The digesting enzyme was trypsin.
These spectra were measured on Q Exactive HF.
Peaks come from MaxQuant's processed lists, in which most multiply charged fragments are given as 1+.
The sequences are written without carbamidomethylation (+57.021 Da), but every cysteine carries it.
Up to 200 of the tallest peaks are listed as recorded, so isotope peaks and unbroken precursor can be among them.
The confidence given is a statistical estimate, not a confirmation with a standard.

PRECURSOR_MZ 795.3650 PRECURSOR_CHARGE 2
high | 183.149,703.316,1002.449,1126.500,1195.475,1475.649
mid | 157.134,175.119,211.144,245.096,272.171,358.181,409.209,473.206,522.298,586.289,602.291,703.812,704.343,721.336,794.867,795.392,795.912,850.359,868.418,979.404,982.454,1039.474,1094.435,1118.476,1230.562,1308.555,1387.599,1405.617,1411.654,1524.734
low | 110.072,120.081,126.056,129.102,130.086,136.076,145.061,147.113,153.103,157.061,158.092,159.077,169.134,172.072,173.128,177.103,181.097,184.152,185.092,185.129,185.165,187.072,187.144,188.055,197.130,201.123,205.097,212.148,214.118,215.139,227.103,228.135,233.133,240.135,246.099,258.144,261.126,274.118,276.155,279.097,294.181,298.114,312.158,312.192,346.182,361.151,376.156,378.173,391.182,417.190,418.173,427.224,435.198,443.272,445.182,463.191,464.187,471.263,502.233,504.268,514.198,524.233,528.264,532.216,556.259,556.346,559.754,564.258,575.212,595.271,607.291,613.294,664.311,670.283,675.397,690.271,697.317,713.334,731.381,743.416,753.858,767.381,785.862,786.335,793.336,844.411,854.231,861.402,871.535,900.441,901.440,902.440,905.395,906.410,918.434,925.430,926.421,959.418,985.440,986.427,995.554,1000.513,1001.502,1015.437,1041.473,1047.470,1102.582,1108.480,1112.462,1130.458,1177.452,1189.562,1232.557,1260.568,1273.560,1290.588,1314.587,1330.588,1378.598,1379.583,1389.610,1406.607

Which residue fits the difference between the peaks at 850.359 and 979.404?
Spacing 129.045 -> glutamate (E), residue mass 129.043.

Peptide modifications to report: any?
No modification to report.

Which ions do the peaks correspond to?
- 129.10: y1-H2O
- 130.09: y1-NH3
- 147.11: y1
- 157.13: a2
- 185.13: b2
- 258.14: y2-H2O
- 276.16: y2
- 294.18: int PIT-H2O
- 312.19: int PIT
- 391.18: y3
- 504.27: y4
- 556.26: int PITDE
- 703.32: y12^2+
- 703.81: y12^2+ isotope
- 793.34: y6
- 850.36: y7
- 979.40: y8
- 1094.44: y9
- 1195.48: y10
- 1308.56: y11
- 1314.59: b12
- 1387.60: y12-H2O
- 1405.62: y12

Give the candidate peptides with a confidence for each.
AIPITDEGCELDEK
Match probability: 90%

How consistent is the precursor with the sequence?
That is an error of -8.6 ppm, since the calculated m/z is 795.3718.